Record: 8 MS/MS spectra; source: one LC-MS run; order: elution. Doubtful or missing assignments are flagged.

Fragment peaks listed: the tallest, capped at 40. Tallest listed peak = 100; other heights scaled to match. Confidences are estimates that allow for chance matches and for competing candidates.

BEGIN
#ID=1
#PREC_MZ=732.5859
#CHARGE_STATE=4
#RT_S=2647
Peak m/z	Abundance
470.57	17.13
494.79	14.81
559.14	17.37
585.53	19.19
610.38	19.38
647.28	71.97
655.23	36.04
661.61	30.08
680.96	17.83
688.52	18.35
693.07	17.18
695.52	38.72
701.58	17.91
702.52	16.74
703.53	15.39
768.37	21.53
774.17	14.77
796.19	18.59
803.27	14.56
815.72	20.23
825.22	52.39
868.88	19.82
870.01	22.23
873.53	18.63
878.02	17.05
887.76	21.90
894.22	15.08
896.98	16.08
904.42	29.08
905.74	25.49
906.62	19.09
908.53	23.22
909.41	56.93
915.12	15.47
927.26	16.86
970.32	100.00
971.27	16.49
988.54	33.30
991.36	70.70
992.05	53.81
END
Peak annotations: 768.37 -> y6, 825.22 -> y7 +G, 988.54 -> y8 +Y, 904.42 -> b9, 905.74 -> b17 2+, 970.32 -> b18 2+ +Q, 647.28 -> b18 3+
Ranked matches:
1. SPPEISHGVVAHM[Oxidation]SDSYQYGEEVTYK isolated at M+1 (fair)

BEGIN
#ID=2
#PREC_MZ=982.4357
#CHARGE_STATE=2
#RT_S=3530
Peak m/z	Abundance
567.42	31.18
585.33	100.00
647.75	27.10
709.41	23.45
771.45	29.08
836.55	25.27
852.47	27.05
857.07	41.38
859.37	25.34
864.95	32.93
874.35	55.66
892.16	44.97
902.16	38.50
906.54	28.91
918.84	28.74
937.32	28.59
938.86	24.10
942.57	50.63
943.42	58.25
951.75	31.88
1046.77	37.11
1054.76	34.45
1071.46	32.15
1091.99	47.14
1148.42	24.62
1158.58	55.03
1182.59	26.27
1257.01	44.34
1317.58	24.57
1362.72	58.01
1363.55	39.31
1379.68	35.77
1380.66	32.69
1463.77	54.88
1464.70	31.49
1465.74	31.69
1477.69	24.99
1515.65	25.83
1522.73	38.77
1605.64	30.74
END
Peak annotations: 585.33 -> y5, 771.45 -> y6 +W, 942.57 -> y8 +NG, 1071.46 -> y9 +E, 1362.72 -> y11 +C[Carbamidomethyl]M, 1463.77 -> y12 +T, 1379.68 -> b12, 1477.69 -> b13-NH3, 1363.55 -> y11 13C, 1380.66 -> b12 13C, 1464.70 -> y12 13C
Ranked matches:
1. AQTTVTC[Carbamidomethyl]MENGWS[Formyl]PTPR (speculative)

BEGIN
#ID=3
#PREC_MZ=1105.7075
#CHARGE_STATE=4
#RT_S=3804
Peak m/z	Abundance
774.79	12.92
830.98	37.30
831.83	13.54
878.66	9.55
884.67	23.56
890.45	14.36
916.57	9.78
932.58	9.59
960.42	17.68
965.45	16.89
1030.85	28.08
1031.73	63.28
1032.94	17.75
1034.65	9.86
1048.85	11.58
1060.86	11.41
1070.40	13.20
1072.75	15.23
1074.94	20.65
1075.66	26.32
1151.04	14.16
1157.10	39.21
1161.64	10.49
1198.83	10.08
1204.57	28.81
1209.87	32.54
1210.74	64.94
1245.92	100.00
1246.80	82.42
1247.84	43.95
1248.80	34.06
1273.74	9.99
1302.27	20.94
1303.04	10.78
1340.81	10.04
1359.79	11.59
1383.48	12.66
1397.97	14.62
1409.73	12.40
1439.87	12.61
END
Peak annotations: 1161.64 -> y20 2+, 774.79 -> y20 3+, 1245.92 -> y22 2+ +PA, 830.98 -> y22 3+, 1439.87 -> y25 2+ +NNC[Carbamidomethyl], 1209.87 -> y31 3+, 960.42 -> y8-H2O or y25 3+
Ranked matches:
1. LDDGDYLC[Carbamidomethyl]EDGC[Carbamidomethyl]QNNC[Carbamidomethyl]PAC[Carbamidomethyl]TPGQAQHYEGDRLC[Carbamidomethyl]GMLTK isolated at M+1 (good)
Modifications: carbamidomethylation on C8, carbamidomethylation on C12, carbamidomethylation on C16, carbamidomethylation on C19 and carbamidomethylation on C33
Molecular formula: C177H272N54O67S6

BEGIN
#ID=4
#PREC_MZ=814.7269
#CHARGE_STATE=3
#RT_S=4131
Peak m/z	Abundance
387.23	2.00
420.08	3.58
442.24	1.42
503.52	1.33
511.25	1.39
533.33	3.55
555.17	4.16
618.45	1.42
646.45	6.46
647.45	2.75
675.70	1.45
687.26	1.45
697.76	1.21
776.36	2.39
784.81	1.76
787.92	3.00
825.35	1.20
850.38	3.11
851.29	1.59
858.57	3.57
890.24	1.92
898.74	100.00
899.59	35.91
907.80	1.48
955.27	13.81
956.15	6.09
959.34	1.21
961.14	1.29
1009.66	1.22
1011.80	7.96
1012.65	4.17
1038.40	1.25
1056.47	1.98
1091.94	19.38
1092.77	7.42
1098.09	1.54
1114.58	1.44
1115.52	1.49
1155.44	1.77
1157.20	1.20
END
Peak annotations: 850.38 -> y14 2+, 898.74 -> y15 2+ +P, 955.27 -> y16 2+ +L, 1011.80 -> y17 2+ +L, 1091.94 -> y18 2+ +C[Carbamidomethyl], 420.08 -> b3 +C[Carbamidomethyl]VC[Carbamidomethyl], 533.33 -> b4 +L, 646.45 -> b5 +L, 647.45 -> b5 13C
Ranked matches:
1. C[Carbamidomethyl]VC[Carbamidomethyl]LLPPQC[Carbamidomethyl]FKGGNQLYC[Carbamidomethyl]VK isolated at M+1 (good)
Modifications: carbamidomethylation on C1, carbamidomethylation on C3, carbamidomethylation on C9 and carbamidomethylation on C18
Molecular formula: C106H169N29O29S4

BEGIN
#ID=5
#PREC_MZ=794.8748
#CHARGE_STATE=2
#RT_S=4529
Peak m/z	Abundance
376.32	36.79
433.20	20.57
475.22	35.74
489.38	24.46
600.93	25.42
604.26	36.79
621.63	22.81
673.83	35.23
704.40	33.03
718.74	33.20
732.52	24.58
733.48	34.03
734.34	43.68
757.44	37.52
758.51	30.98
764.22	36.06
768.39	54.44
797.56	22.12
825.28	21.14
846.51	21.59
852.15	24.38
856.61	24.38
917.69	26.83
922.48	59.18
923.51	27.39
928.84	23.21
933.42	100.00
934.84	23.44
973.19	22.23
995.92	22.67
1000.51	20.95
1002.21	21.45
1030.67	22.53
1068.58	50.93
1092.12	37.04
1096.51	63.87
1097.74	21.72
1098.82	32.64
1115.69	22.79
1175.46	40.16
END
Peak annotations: 376.32 -> y3 +NN[Deamidated]K, 489.38 -> y4 +L, 604.26 -> y5 +D, 733.48 -> y6 +E, 846.51 -> y7 +L, 933.42 -> y8 +S, 1096.51 -> y9 +Y, 673.83 -> y11 2+ +SY, 856.61 -> b7, 475.22 -> b4-H2O
Ranked matches:
1. ELSYYSLEDLNN[Deamidated]K (tentative)
2. ELSYYSLEDLN[Deamidated]NK (tentative)
The peaks do not settle the modification site.

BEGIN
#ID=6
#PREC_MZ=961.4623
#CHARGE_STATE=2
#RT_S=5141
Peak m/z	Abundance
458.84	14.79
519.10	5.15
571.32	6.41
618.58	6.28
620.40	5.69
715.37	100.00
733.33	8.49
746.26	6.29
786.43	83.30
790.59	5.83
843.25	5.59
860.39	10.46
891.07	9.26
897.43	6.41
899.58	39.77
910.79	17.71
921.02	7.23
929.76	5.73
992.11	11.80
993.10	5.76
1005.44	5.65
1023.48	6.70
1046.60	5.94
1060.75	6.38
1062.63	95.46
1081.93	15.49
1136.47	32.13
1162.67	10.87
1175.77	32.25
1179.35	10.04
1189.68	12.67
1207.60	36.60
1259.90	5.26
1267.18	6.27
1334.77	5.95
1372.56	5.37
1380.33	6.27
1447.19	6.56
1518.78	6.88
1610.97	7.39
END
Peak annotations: 618.58 -> y6, 715.37 -> y7 +P, 786.43 -> y8 +A, 899.58 -> y9 +L, 1062.63 -> y10 +Y, 1175.77 -> y11 +I, 860.39 -> b8, 1023.48 -> b9 +Y, 1136.47 -> b10 +L, 1207.60 -> b11 +A, 843.25 -> b8-NH3, 1005.44 -> b9-H2O, 1189.68 -> b11-H2O
Ranked matches:
1. GC[Carbamidomethyl]GEQ[Ammonia-loss]TMIYLAPTLAASR (speculative)

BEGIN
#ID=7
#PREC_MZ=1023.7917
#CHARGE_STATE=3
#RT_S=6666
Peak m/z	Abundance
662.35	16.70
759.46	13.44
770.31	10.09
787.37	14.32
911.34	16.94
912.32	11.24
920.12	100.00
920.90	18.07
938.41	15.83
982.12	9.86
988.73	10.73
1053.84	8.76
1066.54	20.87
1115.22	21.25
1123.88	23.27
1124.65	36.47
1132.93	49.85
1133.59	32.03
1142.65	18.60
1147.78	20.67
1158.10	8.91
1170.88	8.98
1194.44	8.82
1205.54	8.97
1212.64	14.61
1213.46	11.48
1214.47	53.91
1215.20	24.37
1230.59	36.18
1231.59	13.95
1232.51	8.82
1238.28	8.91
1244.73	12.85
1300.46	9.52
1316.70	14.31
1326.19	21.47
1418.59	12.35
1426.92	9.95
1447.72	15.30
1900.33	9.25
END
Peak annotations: 662.35 -> y7, 938.41 -> y9 +YL, 1142.65 -> y11 +GF, 759.46 -> y14 2+ +C[Carbamidomethyl]NT, 920.12 -> y17 2+ +SFS, 1132.93 -> y21 2+, 1214.47 -> y22 2+ +Y, 1066.54 -> b18 2+, 1426.92 -> b25 2+, 1205.54 -> y22-H2O 2+, 787.37 -> b6-H2O, 1300.46 -> b11-H2O, 1447.72 -> b12-H2O, 1316.70 -> b23-H2O 2+
Ranked matches:
1. YTTFEYPN[Deamidated]TISFSC[Carbamidomethyl]NTGFYLNGADSAK (fair)
2. YTTFEYPNTISFSC[Carbamidomethyl]N[Deamidated]TGFYLNGADSAK (speculative)
The peaks do not settle the modification site.

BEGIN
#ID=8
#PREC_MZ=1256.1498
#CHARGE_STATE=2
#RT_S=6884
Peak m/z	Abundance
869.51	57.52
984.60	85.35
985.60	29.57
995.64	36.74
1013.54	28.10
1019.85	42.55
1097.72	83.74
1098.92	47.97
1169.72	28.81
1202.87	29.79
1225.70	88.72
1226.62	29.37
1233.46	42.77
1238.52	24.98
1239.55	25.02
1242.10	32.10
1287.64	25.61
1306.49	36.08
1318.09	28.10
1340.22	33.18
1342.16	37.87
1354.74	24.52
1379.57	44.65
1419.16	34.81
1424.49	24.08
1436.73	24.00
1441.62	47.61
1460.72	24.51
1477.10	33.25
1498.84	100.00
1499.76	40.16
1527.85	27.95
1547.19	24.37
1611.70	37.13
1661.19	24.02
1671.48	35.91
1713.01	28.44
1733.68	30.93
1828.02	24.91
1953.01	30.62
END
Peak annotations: 869.51 -> y9, 984.60 -> y10 +S[Formyl], 1097.72 -> y11 +L, 1225.70 -> y13 +GA, 1354.74 -> y14 +E, 1441.62 -> y15 +S, 1498.84 -> y16 +G, 1713.01 -> y18 +TL, 1828.02 -> y19 +D, 1019.85 -> y21 2+ +PL, 1013.54 -> b10, 1527.85 -> b16, 1953.01 -> b21, 985.60 -> y10 13C, 1098.92 -> y11 13C, 1226.62 -> y13 13C, 1499.76 -> y16 13C
Ranked matches:
1. VTASDPLDTLGSEGALS[Formyl]PGGVASLLR (tentative)

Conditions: organism=Homo sapiens. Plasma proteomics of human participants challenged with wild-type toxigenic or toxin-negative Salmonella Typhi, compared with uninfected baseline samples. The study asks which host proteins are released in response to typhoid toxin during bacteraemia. Conditions of this sample: material: blood plasma, immunodepleted of 14 abundant proteins. Protease: trypsin. Mass spectrometer: LTQ Orbitrap Elite. Fragmentation method: CID. Expect fragment mass errors of up to 0.5 m/z.